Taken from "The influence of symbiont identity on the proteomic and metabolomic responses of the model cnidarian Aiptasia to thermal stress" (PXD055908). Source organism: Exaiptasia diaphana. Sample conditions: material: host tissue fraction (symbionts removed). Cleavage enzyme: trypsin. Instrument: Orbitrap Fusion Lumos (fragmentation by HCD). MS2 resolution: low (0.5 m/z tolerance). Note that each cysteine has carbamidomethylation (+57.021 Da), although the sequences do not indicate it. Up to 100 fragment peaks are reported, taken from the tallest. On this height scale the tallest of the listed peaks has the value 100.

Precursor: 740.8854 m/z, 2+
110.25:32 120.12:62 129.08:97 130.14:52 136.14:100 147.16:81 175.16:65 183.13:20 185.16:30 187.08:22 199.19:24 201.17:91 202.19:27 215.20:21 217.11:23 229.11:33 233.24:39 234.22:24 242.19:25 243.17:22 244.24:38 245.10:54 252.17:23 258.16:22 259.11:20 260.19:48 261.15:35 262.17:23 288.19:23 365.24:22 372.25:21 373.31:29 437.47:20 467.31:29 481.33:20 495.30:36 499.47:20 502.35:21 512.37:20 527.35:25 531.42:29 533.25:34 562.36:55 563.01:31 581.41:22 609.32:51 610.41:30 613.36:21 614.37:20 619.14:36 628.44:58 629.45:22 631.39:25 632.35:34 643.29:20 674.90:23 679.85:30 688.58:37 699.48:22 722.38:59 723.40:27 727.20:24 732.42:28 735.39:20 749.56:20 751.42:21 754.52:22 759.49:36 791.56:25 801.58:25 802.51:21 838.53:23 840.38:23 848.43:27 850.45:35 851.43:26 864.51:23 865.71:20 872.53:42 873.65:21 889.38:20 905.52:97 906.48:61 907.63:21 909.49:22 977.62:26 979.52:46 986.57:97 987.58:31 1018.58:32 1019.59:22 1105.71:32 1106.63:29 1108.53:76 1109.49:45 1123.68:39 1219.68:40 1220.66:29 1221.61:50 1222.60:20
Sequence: DELHNIQEELIK
Confidence: 0.99
Also possible: none
Modifications: none
Molecular formula: C64H105N17O23
Bond coverage: 10 of 11
Protein: Uncharacterized protein (A0A913XY70)
Location: 94-105
Protein's organism: Exaiptasia diaphana
What each peak is:
110.25	Imm-H
129.08	y1-H2O
147.16	y1
217.11	a2
242.19	y2-H2O
245.10	b2
260.19	y2
373.31	y3
467.31	a4
495.30	b4
502.35	y4
562.36	y9++
609.32	b5
613.36	y5-H2O
619.14	y10++
631.39	y5
722.38	b6
723.40	b6 iso1
759.49	y6
850.45	b7
872.53	y7
873.65	y7 iso1
979.52	b8
986.57	y8
987.58	y8 iso1
1108.53	b9
1109.49	b9 iso1
1123.68	y9
1221.61	b10
1222.60	b10 iso1